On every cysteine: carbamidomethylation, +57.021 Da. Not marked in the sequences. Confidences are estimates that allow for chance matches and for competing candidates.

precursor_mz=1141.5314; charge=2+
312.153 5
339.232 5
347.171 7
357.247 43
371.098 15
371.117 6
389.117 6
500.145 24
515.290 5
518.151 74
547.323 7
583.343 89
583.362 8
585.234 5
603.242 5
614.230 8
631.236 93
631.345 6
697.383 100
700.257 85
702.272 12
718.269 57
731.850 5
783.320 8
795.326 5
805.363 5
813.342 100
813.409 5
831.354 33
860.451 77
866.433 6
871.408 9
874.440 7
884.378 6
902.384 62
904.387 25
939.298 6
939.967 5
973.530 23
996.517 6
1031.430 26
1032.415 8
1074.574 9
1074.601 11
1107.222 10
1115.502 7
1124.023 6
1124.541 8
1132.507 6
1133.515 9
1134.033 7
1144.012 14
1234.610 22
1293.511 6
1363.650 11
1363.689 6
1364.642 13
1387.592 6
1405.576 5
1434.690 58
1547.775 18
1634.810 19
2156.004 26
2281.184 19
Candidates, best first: {"CTGSELSLAECTIYNPEPIK": 0.99}
Modifications: only the fixed ones | Formula: C97H156N24O35S2 | Theoretical neutral mass: 2281.0606 Da | Mass error: -5.4 ppm | Share of listed intensity explained: 35% | Backbone bonds with an ion: 12 of 19 | Neutral mass: 2281.048 Da | Stretches of unproven order: C1-E5, P16-E17, P18-K20
Identified fragments: 357.247 (y(3)) | 583.343 (y(5)) | 697.383 (y(6)) | 860.451 (y(7)) | 874.440 (y(15)²⁺) | 973.530 (y(8)) | 1074.574 (y(9)) | 1234.610 (y(10)) | 1363.650 (y(11)) | 1364.642 (y(11) M+1) | 1434.690 (y(12)) | 1547.775 (y(13)) | 1634.810 (y(14))

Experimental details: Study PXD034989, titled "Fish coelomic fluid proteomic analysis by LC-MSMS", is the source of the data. The digesting enzyme was trypsin. The peptides were measured on timsTOF Pro.